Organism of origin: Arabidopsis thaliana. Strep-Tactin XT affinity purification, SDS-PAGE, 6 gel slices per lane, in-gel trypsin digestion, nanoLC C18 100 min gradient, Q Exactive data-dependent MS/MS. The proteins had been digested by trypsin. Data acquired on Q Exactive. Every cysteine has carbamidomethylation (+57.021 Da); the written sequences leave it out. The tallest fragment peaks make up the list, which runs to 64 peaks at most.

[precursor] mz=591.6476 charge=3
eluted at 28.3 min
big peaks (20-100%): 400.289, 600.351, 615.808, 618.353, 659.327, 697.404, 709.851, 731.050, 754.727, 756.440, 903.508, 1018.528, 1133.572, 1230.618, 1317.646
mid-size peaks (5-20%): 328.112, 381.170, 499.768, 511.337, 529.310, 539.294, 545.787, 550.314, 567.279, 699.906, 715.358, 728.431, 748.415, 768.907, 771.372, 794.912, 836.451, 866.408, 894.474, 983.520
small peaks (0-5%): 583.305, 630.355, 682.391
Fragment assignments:
m/z 529.31: y4
m/z 600.35: y5 +A
m/z 756.44: y7 +GV
m/z 903.51: y8 +F
m/z 1018.53: y9 +D
m/z 1133.57: y10 +D
m/z 567.28: y10++
m/z 1230.62: y11 +P
m/z 615.81: y11++
m/z 1317.65: y12 +S
m/z 659.33: y12++
m/z 709.85: y13++ +T
m/z 794.91: y15++ +GI
m/z 682.39: y6-NH3
Ranked matches:
1. AIGITSPDDFGVAEPKR: 99%
Modifications: none; Monoisotopic mass: 1771.9105 Da; Error: +5.9 ppm; Explained intensity: 56%; Bond coverage: 10 of 16; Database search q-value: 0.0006; Measured neutral mass: 1771.921 Da; Stretches of unproven order: A1-I2, G3-I4, G11-V12, E14-R17